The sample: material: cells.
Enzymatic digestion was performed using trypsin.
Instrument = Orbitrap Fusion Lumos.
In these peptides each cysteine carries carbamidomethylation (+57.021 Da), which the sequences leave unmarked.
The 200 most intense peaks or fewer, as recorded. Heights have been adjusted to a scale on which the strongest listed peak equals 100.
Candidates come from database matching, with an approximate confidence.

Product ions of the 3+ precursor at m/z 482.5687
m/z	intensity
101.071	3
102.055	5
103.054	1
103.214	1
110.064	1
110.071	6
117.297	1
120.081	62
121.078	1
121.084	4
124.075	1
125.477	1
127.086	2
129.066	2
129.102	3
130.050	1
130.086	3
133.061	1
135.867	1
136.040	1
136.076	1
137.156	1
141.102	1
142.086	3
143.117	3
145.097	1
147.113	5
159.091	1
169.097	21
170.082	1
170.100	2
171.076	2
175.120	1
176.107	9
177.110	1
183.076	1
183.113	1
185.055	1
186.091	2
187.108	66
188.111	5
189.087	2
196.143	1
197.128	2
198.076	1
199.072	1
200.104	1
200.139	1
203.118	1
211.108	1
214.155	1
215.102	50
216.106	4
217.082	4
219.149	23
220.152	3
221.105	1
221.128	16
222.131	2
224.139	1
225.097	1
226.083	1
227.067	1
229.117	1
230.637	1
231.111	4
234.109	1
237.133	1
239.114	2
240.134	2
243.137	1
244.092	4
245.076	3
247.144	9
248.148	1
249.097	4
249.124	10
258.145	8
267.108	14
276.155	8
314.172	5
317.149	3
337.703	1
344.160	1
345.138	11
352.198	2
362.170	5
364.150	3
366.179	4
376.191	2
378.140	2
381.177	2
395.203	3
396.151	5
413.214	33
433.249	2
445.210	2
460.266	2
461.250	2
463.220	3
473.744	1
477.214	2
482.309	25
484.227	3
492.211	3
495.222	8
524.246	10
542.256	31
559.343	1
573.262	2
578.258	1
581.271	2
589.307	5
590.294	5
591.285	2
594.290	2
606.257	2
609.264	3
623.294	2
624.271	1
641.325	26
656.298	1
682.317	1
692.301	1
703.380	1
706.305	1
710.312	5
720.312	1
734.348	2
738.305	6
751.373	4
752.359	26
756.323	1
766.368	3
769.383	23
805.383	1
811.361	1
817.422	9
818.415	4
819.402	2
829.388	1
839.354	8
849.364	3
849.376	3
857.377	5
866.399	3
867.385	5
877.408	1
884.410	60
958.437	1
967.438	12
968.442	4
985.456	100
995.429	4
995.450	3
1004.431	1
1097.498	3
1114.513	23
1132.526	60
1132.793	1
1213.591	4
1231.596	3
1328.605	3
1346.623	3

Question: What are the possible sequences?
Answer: VDVFTDQVEHEK
Confidence: very high

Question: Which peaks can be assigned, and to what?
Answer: immonium Q at 101.07, immonium E at 102.06, immonium H at 110.07, immonium F at 120.08, immonium F 13C at 121.08, y1-H2O at 129.10, y1-NH3 at 130.09, y1 at 147.11, a2 at 187.11, a2 13C at 188.11, int(TD-CO) at 189.09, int(TD-H2O) at 199.07, int(VE-H2O) at 211.11, b2 at 215.10, b2 13C at 216.11, int(TD) at 217.08, int(VF-CO) at 219.15, int(VF-CO) 13C at 220.15, int(FT-CO) at 221.13, int(FT-CO) 13C at 222.13, int(VE) at 229.12, int(FT-H2O) at 231.11, int(EH-CO) at 239.11, int(DQ) at 244.09, int(VF) at 247.14, int(VF) 13C at 248.15, int(EH-H2O) at 249.10, int(FT) at 249.12, y2-H2O at 258.15, int(EH) at 267.11, y2 at 276.16, b3 at 314.17, int(TDQ) at 345.14, int(DVF) at 362.17, int(FTD) at 364.15, int(VEH) at 366.18, y6-H2O^2 at 376.19, int(EHE-H2O) at 378.14, y3-H2O at 395.20, int(EHE) at 396.15, y3 at 413.21, int(DVFT) at 463.22, y8-H2O^2 at 484.23, int(FTDQ) at 492.21, int(VEHE) at 495.22, y4-H2O at 524.25, y4 at 542.26, y5 at 641.33, y6-H2O at 751.37, y6-NH3 at 752.36, y6 at 769.38, y7-H2O at 866.40, y7-NH3 at 867.39, y7 at 884.41, y8-H2O at 967.44, y8-H2O 13C at 968.44, y8 at 985.46, y9-H2O at 1114.51, y9 at 1132.53, y10-H2O at 1213.59, y10 at 1231.60, y11-H2O at 1328.61, y11 at 1346.62

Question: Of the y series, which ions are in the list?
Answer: y1, y2, y3, y4, y5, y6, y7, y8, y9, y10 and y11.

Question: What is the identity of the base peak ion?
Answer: m/z 985.456 is labelled y8, which refers to the last 8 residues (TDQVEHEK), charge 1+.

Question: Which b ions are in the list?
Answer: b2 and b3.